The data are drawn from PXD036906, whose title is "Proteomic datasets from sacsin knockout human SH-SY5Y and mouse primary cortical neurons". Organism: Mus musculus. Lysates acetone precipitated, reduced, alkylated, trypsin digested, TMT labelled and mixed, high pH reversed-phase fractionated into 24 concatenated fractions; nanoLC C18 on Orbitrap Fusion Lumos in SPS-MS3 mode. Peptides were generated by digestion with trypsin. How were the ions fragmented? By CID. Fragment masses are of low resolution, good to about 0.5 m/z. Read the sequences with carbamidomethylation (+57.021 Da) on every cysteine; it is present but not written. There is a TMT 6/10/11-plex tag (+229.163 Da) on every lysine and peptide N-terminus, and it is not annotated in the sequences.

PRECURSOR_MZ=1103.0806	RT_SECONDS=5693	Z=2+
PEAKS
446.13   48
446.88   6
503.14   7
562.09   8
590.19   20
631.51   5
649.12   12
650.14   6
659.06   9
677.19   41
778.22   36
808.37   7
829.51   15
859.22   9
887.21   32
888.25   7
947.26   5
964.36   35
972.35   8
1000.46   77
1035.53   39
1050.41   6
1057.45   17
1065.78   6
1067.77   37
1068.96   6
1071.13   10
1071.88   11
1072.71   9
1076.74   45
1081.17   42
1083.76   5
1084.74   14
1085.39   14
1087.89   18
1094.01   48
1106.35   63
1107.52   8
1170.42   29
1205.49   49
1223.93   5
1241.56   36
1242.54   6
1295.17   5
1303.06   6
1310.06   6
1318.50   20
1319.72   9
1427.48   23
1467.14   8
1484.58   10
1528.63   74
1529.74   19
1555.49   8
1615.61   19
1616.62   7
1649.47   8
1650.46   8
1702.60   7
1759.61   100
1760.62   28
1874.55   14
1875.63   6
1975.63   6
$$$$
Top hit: TN[+0.9840]GSSPLLVAAWGACTLTR
Reliability: near certain
Other contenders: n/a
Mods: deamidation on N2; Elemental formula: C93[13C]4H158N25[15N]O30S; Monoisotopic mass: 2204.1462 Da; Precursor mass error: +0.2 ppm; Explained intensity: 74%; Backbone bonds with an ion: 13 of 18; From protein: ATP-dependent (S)-NAD(P)H-hydrate dehydratase (Naxd, Q9CZ42); Location: 292-310; Precursor neutral mass: 2204.147 Da; Residues whose order the peaks leave open: P6-L7, C15-R19
Labelled peaks:
- y7, 778.22
- y8, 964.36
- y9, 1035.53
- y10, 1106.35
- y11, 1205.49
- y12, 1318.50
- y14, 1528.63
- y15, 1615.61
- y15(2+), 808.37
- y16, 1702.60
- y17, 1759.61
- y18, 1874.55
- b2, 446.13
- b3, 503.14
- b4, 590.19
- b5, 677.19
- b7, 887.21
- b8, 1000.46
- b10, 1170.42
- b11, 1241.56
- b12, 1427.48
- b13, 1484.58
- b14, 1555.49
- y8-17, 947.26
- b5-18, 659.06
- a4, 562.09
- a5, 649.12
- a7, 859.22
- a8, 972.35
- precursor-18(2+), 1094.01
- b7 isotope, 888.25
- y10 isotope, 1107.52
- b11 isotope, 1242.54
- y14 isotope, 1529.74
- y15 isotope, 1616.62
- y17 isotope, 1760.62
- y18 isotope, 1875.63